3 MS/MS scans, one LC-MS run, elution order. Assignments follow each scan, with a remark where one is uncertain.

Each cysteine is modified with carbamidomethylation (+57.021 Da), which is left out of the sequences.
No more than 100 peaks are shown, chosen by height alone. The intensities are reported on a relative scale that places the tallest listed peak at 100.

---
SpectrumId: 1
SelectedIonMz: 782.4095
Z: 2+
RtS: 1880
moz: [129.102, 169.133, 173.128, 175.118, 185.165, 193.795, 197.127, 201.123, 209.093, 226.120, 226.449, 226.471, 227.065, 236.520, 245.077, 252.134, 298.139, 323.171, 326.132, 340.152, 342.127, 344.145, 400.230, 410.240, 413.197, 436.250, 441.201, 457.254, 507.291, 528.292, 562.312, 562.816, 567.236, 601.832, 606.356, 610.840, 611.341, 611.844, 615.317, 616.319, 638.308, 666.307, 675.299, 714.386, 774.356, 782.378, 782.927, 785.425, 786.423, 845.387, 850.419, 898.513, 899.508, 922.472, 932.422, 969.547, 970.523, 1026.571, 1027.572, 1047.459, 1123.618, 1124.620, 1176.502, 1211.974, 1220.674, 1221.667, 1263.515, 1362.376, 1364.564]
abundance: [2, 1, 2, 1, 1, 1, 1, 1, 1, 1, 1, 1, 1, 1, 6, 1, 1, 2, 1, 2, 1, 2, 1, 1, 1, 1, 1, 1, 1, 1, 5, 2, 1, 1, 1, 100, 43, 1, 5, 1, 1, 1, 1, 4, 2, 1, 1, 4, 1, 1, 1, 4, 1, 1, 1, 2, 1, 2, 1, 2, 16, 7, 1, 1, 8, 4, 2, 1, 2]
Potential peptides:
1. EDVPPGALAVSAGPQR: 99%
Modifications: none | Calculated monoisotopic mass: 1562.8053 Da | Measured neutral mass: 1562.804 Da
Fragment annotation: y1 +R (175.118); y3 +PQ (400.230); y4 +G (457.254); y5 +A (528.292); y6 +S (615.317); y7 +V (714.386); y8 +A (785.425); y9 +L (898.513); y10 +A (969.547); y11 +G (1026.571); y12 +P (1123.618); y12^2 (562.312); y13 +P (1220.674); y13^2 (610.840); b2 +ED (245.077); b3 +V (344.145); b4 +P (441.201); b7 +PGA (666.307); b9 +LA (850.419); y13-H2O^2 (601.832); b2-H2O (227.065); b3-H2O (326.132); int. VP-CO (169.133); int. VP (197.127); int. PQ (226.120); int. PPG (252.134); int. PPGA (323.171); int. PGALA (410.240); int. PPGALA (507.291); y12^2+i (562.816); y13^2+i (611.341); y13^2+2i (611.844); y6+i (616.319); y8+i (786.423); y9+i (899.508); y11+i (1027.572); y12+i (1124.620); y13+i (1221.667)

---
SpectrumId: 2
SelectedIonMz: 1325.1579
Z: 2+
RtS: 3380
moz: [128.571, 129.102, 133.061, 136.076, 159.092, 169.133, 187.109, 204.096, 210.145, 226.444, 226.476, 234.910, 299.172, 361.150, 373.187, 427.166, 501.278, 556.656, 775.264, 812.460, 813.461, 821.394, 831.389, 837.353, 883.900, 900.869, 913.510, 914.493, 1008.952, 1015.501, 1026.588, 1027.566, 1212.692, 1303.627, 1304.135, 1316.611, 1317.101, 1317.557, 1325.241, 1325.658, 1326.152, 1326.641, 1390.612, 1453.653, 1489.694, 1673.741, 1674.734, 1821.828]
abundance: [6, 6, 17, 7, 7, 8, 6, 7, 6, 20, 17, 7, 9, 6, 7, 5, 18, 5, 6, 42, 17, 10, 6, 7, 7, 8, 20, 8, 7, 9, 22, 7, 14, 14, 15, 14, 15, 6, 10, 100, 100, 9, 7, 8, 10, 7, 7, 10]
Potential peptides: no reliable match
Measured neutral mass: 2648.301 Da

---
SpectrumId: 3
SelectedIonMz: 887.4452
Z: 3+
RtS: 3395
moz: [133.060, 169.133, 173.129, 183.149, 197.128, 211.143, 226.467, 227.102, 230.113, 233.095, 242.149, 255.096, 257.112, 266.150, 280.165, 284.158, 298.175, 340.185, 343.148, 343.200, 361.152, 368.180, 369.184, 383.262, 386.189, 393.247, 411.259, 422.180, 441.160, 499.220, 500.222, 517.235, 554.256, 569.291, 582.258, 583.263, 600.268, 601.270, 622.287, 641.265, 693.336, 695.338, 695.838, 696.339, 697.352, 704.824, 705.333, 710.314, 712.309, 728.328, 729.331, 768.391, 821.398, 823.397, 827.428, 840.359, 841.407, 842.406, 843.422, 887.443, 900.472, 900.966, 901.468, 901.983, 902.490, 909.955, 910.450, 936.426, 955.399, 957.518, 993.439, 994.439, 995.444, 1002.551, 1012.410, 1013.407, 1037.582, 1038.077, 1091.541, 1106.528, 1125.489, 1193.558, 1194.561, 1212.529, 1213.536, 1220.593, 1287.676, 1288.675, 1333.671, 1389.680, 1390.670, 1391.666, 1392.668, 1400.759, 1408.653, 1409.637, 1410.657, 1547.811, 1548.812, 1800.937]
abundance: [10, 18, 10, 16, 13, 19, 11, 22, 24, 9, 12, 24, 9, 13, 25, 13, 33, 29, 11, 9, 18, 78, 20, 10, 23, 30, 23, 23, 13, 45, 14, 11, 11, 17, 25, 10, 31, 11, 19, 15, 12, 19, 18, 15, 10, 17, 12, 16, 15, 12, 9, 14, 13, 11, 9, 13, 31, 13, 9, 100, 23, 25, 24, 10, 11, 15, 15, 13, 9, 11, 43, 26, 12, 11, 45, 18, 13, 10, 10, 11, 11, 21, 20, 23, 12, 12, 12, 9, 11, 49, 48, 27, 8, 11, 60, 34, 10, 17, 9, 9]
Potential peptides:
1. [Acetyl]-DILM[Oxidation]TQTPLSLPVSLGDQASISCR: 99%
Modifications: acetylation on the N-terminus and oxidation on M4 | Calculated monoisotopic mass: 2659.3197 Da | Measured neutral mass: 2659.314 Da
Fragment annotation: y3 +SCR (422.180); y5 +SI (622.287); y6 +A (693.336); y7 +Q (821.398); y8 +D (936.426); y9 +G (993.439); y10 +L (1106.528); y11 +S (1193.558); y13 +PV (1389.680); y13^2 (695.338); y17^2 (900.472); y16-NH3^2 (843.422); prec^3 (887.443); y13^2+i (695.838); y13^2+2i (696.339); y17^2+i (900.966); y17^2+2i (901.468); y9+i (994.439); y9+2i (995.444); y11+i (1194.561)

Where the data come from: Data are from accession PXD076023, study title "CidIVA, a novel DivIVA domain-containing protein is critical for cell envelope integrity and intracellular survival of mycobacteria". FLAG immunoprecipitation from cell lysates; reduction with TCEP, alkylation with iodoacetamide, trypsin digestion 16 h at 37 °C, C18 cleanup; LC-MS/MS on Orbitrap, Proteome Discoverer results. Sample details: organism: Mycobacterium smegmatis; material: cell lysate immunoprecipitate; treatment: anti-FLAG pull-down; time: 12 h growth. The protease here was trypsin. Precursors were fragmented using HCD; instrument: orbitrap.